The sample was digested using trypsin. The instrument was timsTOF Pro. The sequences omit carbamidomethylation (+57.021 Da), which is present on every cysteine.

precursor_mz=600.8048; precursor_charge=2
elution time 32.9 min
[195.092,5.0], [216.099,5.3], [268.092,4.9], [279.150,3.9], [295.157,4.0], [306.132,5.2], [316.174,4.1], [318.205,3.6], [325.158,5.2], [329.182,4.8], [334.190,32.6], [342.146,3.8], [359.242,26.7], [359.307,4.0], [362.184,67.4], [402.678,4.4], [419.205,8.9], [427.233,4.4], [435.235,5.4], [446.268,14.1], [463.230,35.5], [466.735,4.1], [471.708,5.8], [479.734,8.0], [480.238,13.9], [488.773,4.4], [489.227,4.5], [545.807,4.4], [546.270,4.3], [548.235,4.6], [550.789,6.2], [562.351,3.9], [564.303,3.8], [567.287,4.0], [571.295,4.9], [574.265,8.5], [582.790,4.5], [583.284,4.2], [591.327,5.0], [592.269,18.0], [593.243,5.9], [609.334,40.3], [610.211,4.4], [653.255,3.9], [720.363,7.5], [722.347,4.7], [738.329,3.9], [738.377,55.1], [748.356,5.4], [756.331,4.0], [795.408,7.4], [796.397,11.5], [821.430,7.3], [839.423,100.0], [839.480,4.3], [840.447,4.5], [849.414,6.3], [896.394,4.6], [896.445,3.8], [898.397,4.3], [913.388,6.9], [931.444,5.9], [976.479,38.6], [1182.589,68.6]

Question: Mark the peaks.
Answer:
334.190,a3
359.242,y3
362.184,b3
435.235,a4
446.268,y4
463.230,b4
479.734,y8-H2O++
480.238,y8-NH3++
574.265,b5-H2O
591.327,y5-H2O
592.269,b5
609.334,y5
720.363,y6-H2O
738.377,y6
821.430,y7-H2O
839.423,y7
896.394,b8-NH3
913.388,b8
976.479,y8

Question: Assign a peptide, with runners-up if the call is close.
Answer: (pyro)-QIHTEYSALR
Est. probability: 0.99

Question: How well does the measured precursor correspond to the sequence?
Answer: Against the calculated m/z of 600.8040, the error is +1.3 ppm.